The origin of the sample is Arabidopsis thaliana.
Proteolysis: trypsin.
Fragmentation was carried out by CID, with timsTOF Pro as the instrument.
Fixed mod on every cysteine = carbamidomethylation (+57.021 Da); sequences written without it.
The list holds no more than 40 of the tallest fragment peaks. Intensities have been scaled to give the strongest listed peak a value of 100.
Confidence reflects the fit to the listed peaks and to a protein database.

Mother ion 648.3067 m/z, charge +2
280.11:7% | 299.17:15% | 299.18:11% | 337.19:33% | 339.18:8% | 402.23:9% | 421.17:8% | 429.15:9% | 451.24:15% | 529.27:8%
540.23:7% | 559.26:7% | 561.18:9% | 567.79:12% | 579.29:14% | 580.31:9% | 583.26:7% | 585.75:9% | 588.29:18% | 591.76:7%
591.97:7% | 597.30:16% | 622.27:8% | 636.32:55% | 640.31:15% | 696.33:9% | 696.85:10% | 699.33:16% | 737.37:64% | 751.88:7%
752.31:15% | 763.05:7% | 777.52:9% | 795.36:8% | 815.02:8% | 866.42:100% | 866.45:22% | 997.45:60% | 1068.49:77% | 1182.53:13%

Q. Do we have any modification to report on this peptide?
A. No, there is none to report.

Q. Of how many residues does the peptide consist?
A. The peptide has 11 residues.

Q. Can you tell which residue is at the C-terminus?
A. R, arginine.

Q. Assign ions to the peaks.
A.
866.42 → y7
1068.49 → y9
737.37 → y6
997.45 → y8
636.32 → y5
699.33 → b7-H2O
299.17 → b3
451.24 → y3
579.29 → y4
1182.53 → y10
559.26 → b5
583.26 → y10-NH3++
591.76 → y10++

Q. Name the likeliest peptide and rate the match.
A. {"INAMETGQFER": "99%"}